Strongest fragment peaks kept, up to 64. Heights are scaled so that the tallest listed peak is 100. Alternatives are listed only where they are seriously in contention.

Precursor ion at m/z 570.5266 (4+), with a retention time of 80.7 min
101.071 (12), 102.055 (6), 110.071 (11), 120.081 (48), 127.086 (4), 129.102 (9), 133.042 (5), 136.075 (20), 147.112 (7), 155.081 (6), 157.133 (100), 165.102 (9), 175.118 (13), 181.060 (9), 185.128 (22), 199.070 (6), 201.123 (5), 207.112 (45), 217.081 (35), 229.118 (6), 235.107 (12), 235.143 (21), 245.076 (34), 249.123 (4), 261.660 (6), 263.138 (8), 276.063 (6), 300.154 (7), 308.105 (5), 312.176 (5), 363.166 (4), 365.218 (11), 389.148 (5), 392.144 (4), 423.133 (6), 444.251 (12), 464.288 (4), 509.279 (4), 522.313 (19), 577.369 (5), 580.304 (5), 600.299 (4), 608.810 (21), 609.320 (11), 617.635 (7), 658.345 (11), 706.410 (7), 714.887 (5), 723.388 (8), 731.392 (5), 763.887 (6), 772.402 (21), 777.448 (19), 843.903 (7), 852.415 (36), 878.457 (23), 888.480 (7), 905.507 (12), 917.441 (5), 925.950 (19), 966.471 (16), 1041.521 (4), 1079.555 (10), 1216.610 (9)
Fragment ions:
mz,ion
175.118,y1
312.176,y2
522.313,y4
261.660,y4(2+)
723.388,y6
966.471,y8
1079.555,y9
1216.610,y10
608.810,y10(2+)
658.345,y11(2+)
714.887,y12(2+)
772.402,y13(2+)
925.950,y15(2+)
617.635,y15(3+)
185.128,b2
300.154,b3
600.299,y10-NH3(2+)
763.887,y13-NH3(2+)
843.903,y14-NH3(2+)
917.441,y15-NH3(2+)
157.133,a2
201.123,int ID-CO
217.081,int DE-CO
229.118,int ID
245.076,int DE
276.063,int C[Carbamidomethyl]D
308.105,int FC[Carbamidomethyl]
389.148,int C[Carbamidomethyl]DI
392.144,int DEF
423.133,int FC[Carbamidomethyl]D
102.055,imm. E
110.071,imm. H
120.081,imm. F
133.042,imm. C(cam)
Suggested sequence: AIDEFC[Carbamidomethyl]DIVHLNENSPLHR
Match confidence: confident
Mods: carbamidomethylation on C6; Molecular formula: C98H151N29O32S; Theoretical neutral mass: 2278.0801 Da; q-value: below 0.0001; Observed mass: 2278.077 Da; Order not fixed by the main ion series: A1-I2, F5-C6, N12-E13, N14-S15, P16-L17

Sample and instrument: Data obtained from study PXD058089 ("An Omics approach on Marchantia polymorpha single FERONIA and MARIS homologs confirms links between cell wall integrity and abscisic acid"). The origin of the sample is Marchantia polymorpha. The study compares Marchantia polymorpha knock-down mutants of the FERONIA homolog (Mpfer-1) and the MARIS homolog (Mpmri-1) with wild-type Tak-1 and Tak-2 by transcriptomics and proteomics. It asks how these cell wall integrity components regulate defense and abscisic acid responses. Sample conditions: run type: fraction series; material: thallus with rhizoids; pooled conditions: Tak-1, Tak-2, Mpfer-1, Mpmri-1; extract: strong cation exchange fractionation; fraction: SCX fraction 8. Proteins were proteolysed with trypsin. The mass spectrometer used was Q Exactive Plus, with HCD as the fragmentation method.